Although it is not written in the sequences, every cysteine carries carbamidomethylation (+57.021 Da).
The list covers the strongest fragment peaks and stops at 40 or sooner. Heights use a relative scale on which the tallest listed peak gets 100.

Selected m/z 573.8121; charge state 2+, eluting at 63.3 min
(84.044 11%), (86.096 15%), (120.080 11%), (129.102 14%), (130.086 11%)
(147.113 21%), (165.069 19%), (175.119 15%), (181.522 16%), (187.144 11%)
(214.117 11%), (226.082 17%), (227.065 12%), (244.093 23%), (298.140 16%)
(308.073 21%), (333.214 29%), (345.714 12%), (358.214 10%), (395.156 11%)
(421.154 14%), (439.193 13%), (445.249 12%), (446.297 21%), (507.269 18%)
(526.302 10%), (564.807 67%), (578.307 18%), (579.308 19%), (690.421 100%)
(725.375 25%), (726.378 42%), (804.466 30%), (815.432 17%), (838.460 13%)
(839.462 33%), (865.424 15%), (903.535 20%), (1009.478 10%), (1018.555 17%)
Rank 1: QDVNPFLSVK
Assignment confidence: 0.99
Other contenders: none
Elemental formula: C52H83N13O16
Precursor error: +1.4 ppm
Cleavages seen: 7 of 9
From protein: LETM1 family protein (TGME49_288400, S8EWP8)
Location: 463-472
Organism: Toxoplasma gondii
Order taken from the database: P5-F6, S8-V9
Peak assignments: y1 +K = 147.113, y3 +SV = 333.214, y4 +L = 446.297, y6 +PF = 690.421, y6++ = 345.714, y7 +N = 804.466, y8 +V = 903.535, y9 +D = 1018.555, b2 +QD = 244.093, y1-H2O = 129.102, y1-NH3 = 130.086, b2-H2O = 226.082, b2-NH3 = 227.065, b4-H2O = 439.193, precursor-H2O++ = 564.807, int(VN) = 214.117, int(PFL) = 358.214, int(PFLS) = 445.249, imm(Q-NH3) = 84.044, imm(L/I) = 86.096, imm(F) = 120.080

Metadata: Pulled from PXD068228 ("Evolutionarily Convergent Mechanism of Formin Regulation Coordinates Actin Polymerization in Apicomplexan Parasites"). Biological source: Toxoplasma gondii ME49. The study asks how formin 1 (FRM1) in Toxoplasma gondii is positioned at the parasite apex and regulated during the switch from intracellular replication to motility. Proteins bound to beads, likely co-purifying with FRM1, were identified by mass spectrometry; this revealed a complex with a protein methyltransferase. Conditions of this sample: strain: ME49; extract: in-gel tryptic digest. Enzymatic digestion was performed using trypsin. Spectra from Orbitrap Eclipse.